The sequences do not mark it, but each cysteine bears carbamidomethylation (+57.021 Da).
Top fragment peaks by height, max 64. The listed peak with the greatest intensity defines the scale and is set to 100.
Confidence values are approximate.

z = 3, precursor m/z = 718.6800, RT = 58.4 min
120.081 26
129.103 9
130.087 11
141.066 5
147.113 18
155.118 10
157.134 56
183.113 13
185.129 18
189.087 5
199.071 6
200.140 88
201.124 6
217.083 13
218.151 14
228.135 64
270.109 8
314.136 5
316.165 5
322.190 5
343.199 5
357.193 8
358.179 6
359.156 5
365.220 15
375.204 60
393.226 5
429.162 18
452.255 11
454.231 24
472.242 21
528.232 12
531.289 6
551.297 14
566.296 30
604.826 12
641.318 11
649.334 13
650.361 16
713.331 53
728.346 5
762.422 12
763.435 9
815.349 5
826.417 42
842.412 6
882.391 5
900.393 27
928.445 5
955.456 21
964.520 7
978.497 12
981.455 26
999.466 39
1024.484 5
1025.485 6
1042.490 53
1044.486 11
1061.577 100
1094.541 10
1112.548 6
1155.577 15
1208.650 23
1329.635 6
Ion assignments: 147.113 y1 +K, 218.151 y2 +A, 365.220 y3 +F, 183.113 y3(2+), 452.255 y4 +S, 566.296 y5 +N, 713.331 y6 +M(ox), 826.417 y7 +I, 955.456 y8 +E, 1042.490 y9 +S, 1155.577 y10 +L, 185.129 b2 +AI, 343.199 b4 +GT, 472.242 b5 +E, 900.393 b9, 999.466 b10 +V, 1112.548 b11 +L, 129.103 y1-H2O, 130.087 y1-NH3, 200.140 y2-H2O, 201.124 y2-NH3, 649.334 y6-CH4SO, 762.422 y7-CH4SO, 978.497 y9-CH4SO, 1024.484 y9-H2O, 454.231 b5-H2O, 882.391 b9-H2O, 981.455 b10-H2O, 1094.541 b11-H2O, 157.134 a2, 189.087 int DT-CO, 199.071 int DT-H2O, 217.083 int DT, 314.136 int PDT, 429.162 int PDTD, 528.232 int PDTDV, 641.318 int PDTDVL, 120.081 imm(F), 1025.485 y9-H2O iso1
Possible identities:
- AIGTEPDTDVLSEIM(ox)NSFAK: 0.99
Precursor mass error: -0.8 ppm
Intensity explained: 66%
Source protein: Ran-binding protein 6 (RANBP6, O60518)
Species: Homo sapiens
Measured neutral mass: 2153.018 Da
Order not shown by the fragments: A1-I2, G3-T4, P6-D9

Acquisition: The biological source of the sample is Homo sapiens. The protease here was trypsin. Fragmentation = HCD.